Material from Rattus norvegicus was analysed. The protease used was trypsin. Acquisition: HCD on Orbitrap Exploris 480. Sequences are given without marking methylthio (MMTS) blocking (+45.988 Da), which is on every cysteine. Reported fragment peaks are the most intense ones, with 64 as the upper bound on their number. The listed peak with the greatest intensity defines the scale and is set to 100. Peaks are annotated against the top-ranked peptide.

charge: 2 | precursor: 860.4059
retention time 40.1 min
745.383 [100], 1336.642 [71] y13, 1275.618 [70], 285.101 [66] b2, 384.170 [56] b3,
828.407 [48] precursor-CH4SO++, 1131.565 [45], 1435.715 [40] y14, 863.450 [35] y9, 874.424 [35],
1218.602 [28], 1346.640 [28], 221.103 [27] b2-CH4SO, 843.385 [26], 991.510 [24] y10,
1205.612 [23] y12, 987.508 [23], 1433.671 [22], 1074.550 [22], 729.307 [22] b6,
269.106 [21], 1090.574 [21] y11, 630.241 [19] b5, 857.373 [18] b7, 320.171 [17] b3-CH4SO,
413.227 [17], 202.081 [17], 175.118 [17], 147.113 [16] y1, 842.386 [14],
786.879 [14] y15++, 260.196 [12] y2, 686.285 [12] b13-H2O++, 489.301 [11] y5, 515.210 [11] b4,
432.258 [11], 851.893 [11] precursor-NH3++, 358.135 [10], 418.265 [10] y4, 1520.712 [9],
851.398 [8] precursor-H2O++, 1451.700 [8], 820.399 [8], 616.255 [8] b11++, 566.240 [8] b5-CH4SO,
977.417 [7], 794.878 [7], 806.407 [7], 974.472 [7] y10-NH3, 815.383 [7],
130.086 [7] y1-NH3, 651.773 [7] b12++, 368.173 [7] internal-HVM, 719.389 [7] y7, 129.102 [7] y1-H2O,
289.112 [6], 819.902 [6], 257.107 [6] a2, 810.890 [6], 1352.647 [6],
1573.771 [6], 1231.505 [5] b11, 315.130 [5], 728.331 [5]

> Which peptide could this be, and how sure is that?
M[Oxidation]HVMDVQGSTEASAIK
Conf.: 0.99

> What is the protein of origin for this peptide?
Protein disulfide-isomerase A4 (Pdia4, P38659), residues 369 to 384.

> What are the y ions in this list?
y1, y2, y4, y5, y7, y9, y10, y11, y12, y13, y14 and y15.

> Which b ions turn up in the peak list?
b2, b3, b4, b5, b6, b7, b11 and b12.